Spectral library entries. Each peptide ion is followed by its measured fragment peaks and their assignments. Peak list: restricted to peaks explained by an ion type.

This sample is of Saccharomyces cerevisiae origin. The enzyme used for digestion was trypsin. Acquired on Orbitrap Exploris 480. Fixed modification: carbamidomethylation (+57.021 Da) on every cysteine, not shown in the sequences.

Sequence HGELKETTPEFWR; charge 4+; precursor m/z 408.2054
x=102.06 y=456 [E immonium]
x=110.07 y=435 [H immonium]
x=120.08 y=999 [F immonium]
x=159.09 y=124 [W immonium]
x=175.12 y=246 [y1+]
x=324.13 y=168 [b3+]
x=338.67 y=124 [b6-H2O++]
x=344.18 y=101 [y2-NH3+]
x=358.68 y=108 [y5-H2O++]
x=361.20 y=470 [y2+]
x=367.68 y=115 [y5++]
x=437.21 y=230 [b4+]
x=439.72 y=322 [b8-H2O++]
x=508.27 y=622 [y3+]
x=619.30 y=338 [y4-H2O+]
x=637.30 y=253 [y4+]
x=734.36 y=135 [y5+]
Estimated confidence: very high

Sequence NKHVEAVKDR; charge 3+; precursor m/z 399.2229
x=110.07 y=356 [H immonium]
x=175.12 y=446 [y1+]
x=209.14 y=265 [internal HV-CO]
x=226.12 y=119 [b2-NH3+]
x=237.13 y=157 [internal HV]
x=243.15 y=107 [b2+]
x=290.15 y=170 [y2+]
x=318.51 y=92 [y8+++]
x=350.19 y=123 [y6-H2O++]
x=359.20 y=110 [y6++]
x=362.19 y=136 [b3-H2O+]
x=380.20 y=120 [b3+]
x=393.55 y=223 [precursor-NH3+++]
x=408.73 y=201 [y7++]
x=418.24 y=879 [y3+]
x=477.26 y=999 [y8++]
x=517.31 y=267 [y4+]
x=588.35 y=476 [y5+]
x=591.28 y=95 [b5-NH3+]
x=699.39 y=111 [y6-H2O+]
x=717.39 y=754 [y6+]
x=816.46 y=313 [y7+]
Estimated confidence: very high

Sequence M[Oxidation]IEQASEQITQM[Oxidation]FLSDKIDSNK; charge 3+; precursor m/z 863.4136
x=101.07 y=100 [Q immonium]
x=102.05 y=52 [E immonium]
x=129.10 y=145 [y1-H2O+]
x=147.11 y=50 [y1+]
x=197.13 y=99 [b2-CH4SO+]
x=215.14 y=40 [internal IT]
x=230.11 y=64 [internal TQ]
x=233.13 y=999 [a2+]
x=240.10 y=86 [internal EQ-H2O]
x=258.11 y=139 [internal EQ]
x=261.13 y=335 [b2+]
x=261.16 y=60 [y2+]
x=326.17 y=77 [b3-CH4SO+]
x=327.13 y=43 [internal SEQ-H2O]
x=345.14 y=75 [internal SEQ]
x=348.19 y=121 [y3+]
x=372.16 y=44 [b3-H2O+]
x=390.17 y=326 [b3+]
x=416.18 y=94 [internal EQAS]
x=463.21 y=85 [y4+]
x=518.23 y=69 [b4+]
x=576.30 y=57 [y5+]
x=589.27 y=69 [b5+]
x=657.33 y=60 [y11++]
x=704.39 y=137 [y6+]
x=739.88 y=48 [y13-CH4SO++]
x=771.87 y=117 [y13++]
x=819.41 y=96 [y7+]
x=828.43 y=59 [y14++]
x=892.44 y=58 [y15++]
x=906.45 y=209 [y8+]
x=968.48 y=81 [y17-CH4SO++]
x=1000.49 y=99 [y17++]
x=1019.54 y=161 [y9+]
x=1091.53 y=117 [y19-NH3++]
x=1100.04 y=85 [y19++]
x=1149.59 y=54 [y10-NH3+]
x=1156.05 y=118 [y20-NH3++]
x=1164.55 y=83 [b20++]
x=1166.61 y=164 [y10+]
x=1313.65 y=90 [y11+]
x=1478.76 y=89 [y13-CH4SO+]
x=1542.75 y=219 [y13+]
Estimated confidence: very high

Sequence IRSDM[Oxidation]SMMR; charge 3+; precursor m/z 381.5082
x=104.05 y=174 [M immonium]
x=112.09 y=131 [R-NH3 immonium]
x=158.09 y=112 [y1-NH3+]
x=175.12 y=594 [y1+]
x=236.63 y=172 [b4++]
x=253.17 y=180 [b2-NH3+]
x=270.19 y=80 [b2+]
x=289.13 y=147 [y2-NH3+]
x=306.16 y=999 [y2+]
x=359.17 y=100 [internal RSD]
x=360.18 y=121 [precursor-CH4SO+++]
x=437.20 y=656 [y3+]
x=472.25 y=961 [b4+]
x=483.22 y=169 [y8-CH4SO++]
x=506.21 y=87 [y4-H2O+]
x=515.21 y=112 [y8++]
x=524.23 y=686 [y4+]
x=555.29 y=205 [b5-CH4SO+]
x=619.29 y=120 [b5+]
x=678.32 y=90 [a6+]
x=706.31 y=107 [b6+]
Estimated confidence: very high

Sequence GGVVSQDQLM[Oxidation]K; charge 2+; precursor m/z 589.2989
x=129.10 y=338 [y1-H2O+]
x=130.09 y=59 [y1-NH3+]
x=147.11 y=161 [y1+]
x=159.11 y=42 [internal VS-CO]
x=169.10 y=117 [internal VS-H2O]
x=186.12 y=120 [a3+]
x=187.11 y=80 [internal VS]
x=214.12 y=991 [b3+]
x=216.10 y=94 [internal SQ]
x=244.09 y=39 [internal QD]
x=285.19 y=141 [a4+]
x=294.15 y=190 [y2+]
x=313.19 y=92 [b4+]
x=343.20 y=113 [internal GVVS]
x=407.24 y=165 [y3+]
x=459.18 y=110 [internal SQDQ]
x=535.29 y=73 [y4+]
x=586.32 y=121 [y5-CH4SO+]
x=650.32 y=224 [y5+]
x=714.38 y=121 [y6-CH4SO+]
x=760.37 y=48 [y6-H2O+]
x=761.35 y=102 [y6-NH3+]
x=778.37 y=199 [y6+]
x=801.41 y=916 [y7-CH4SO+]
x=848.38 y=72 [y7-NH3+]
x=865.41 y=999 [y7+]
x=900.48 y=287 [y8-CH4SO+]
x=964.47 y=345 [y8+]
Estimated confidence: very high